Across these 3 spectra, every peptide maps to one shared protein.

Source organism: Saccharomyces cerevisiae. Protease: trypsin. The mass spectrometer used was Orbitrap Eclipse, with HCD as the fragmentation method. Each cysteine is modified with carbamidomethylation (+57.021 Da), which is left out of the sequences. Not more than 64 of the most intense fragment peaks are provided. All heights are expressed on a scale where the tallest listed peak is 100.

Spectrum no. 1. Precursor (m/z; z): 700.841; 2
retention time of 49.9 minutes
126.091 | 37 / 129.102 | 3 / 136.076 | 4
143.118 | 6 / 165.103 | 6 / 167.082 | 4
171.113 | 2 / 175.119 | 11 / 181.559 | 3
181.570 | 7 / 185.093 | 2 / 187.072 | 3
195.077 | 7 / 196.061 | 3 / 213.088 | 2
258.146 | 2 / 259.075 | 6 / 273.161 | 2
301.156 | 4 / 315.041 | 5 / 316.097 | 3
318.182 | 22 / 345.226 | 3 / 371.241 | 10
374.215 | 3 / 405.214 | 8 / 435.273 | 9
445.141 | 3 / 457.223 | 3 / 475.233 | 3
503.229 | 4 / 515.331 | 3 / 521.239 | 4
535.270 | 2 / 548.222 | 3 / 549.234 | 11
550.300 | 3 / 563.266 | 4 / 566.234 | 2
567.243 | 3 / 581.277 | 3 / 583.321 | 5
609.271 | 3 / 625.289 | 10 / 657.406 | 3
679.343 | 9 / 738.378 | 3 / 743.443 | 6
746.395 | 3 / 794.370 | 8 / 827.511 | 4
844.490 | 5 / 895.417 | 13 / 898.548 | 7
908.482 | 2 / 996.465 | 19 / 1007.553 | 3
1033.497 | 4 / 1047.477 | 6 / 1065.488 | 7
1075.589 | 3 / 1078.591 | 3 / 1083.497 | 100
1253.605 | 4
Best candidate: FK[Acetyl]STTDEDLFR, 0.99
Assignments:
* 126.09 = Imm-K(ac)-NH3
* 143.12 = Imm-K(ac)
* 175.12 = y1
* 258.15 = internal-K[Acetyl]S
* 301.16 = b2-NH3
* 318.18 = b2
* 405.21 = b3
* 435.27 = y3
* 550.30 = y4
* 679.34 = y5
* 794.37 = y6
* 895.42 = y7
* 996.47 = y8
* 1065.49 = y9-H2O
* 1083.50 = y9
* 1253.61 = y10

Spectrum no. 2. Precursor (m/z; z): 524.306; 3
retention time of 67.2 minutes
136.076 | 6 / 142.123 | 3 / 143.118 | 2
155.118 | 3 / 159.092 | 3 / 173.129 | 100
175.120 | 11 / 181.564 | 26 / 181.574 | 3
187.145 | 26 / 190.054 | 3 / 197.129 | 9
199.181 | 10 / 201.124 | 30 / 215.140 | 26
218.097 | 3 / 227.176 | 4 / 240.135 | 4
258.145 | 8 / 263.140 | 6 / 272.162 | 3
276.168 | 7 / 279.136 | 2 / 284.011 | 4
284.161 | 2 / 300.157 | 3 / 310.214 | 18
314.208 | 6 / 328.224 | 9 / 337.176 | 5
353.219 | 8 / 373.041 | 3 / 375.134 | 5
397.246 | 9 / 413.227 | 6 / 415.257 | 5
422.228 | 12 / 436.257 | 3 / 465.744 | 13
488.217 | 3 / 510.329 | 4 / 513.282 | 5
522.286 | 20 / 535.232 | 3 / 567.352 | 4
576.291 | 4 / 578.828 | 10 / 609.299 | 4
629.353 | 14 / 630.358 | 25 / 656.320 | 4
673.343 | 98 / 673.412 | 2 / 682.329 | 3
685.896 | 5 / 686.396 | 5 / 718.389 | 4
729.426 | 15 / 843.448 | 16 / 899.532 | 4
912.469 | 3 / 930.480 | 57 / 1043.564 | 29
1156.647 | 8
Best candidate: SIITLLSK[Acetyl]PYHTR, 0.99
Assignments:
* 136.08 = Imm-Y
* 143.12 = Imm-K(ac)
* 173.13 = a2
* 175.12 = y1
* 187.15 = internal-IT-CO
* 197.13 = internal-IT-H2O
* 199.18 = internal-II-CO
* 201.12 = b2
* 215.14 = internal-IT
* 227.18 = internal-II
* 240.14 = internal-SK[Acetyl]-H2O
* 258.15 = internal-SK[Acetyl]
* 276.17 = y2
* 310.21 = internal-IIT-H2O
* 314.21 = b3
* 328.22 = internal-IIT
* 337.18 = y5²⁺
* 397.25 = b4-H2O
* 413.23 = y3
* 415.26 = b4
* 422.23 = y6²⁺
* 465.74 = y7²⁺
* 510.33 = b5-H2O
* 513.28 = y8-H2O²⁺
* 522.29 = y8²⁺
* 576.29 = y4
* 578.83 = y9²⁺
* 629.35 = y10²⁺
* 656.32 = y5-NH3
* 673.34 = y5
* 685.90 = y11²⁺
* 686.40 = y11²⁺ isotope
* 843.45 = y6
* 912.47 = y7-H2O
* 930.48 = y7
* 1043.56 = y8
* 1156.65 = y9

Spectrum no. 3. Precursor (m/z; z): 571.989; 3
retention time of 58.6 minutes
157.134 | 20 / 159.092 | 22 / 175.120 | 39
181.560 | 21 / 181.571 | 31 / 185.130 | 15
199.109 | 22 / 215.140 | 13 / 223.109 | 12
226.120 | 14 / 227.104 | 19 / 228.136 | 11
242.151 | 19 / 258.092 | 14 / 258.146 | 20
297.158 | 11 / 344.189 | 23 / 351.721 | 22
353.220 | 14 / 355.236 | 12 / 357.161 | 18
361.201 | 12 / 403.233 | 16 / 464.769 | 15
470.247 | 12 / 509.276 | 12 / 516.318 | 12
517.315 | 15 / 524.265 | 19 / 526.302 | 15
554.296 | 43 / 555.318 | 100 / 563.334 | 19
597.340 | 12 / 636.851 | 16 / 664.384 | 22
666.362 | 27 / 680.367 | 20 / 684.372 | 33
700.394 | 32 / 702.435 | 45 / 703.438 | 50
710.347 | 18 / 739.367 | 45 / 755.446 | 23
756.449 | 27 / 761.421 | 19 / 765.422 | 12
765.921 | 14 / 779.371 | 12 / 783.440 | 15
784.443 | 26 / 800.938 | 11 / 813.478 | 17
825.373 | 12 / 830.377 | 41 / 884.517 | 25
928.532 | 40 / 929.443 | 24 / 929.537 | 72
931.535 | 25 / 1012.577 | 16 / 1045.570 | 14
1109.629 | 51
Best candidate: IAK[Acetyl]SYPQALHFQLR, 0.99
Assignments:
* 157.13 = a2
* 175.12 = y1
* 185.13 = b2
* 297.16 = internal-PQA
* 355.24 = b3
* 555.32 = y9²⁺
* 563.33 = y4
* 636.85 = y10²⁺
* 680.37 = y11²⁺
* 684.37 = b6-H2O
* 700.39 = y5
* 761.42 = b13-H2O²⁺
* 765.42 = y12²⁺
* 765.92 = y12²⁺ isotope
* 800.94 = y13²⁺
* 813.48 = y6
* 884.52 = y7
* 1012.58 = y8
* 1109.63 = y9

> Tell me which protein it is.
SAGA complex/NuA4 acetyltransferase complex subunit TRA1 (TRA1, P38811).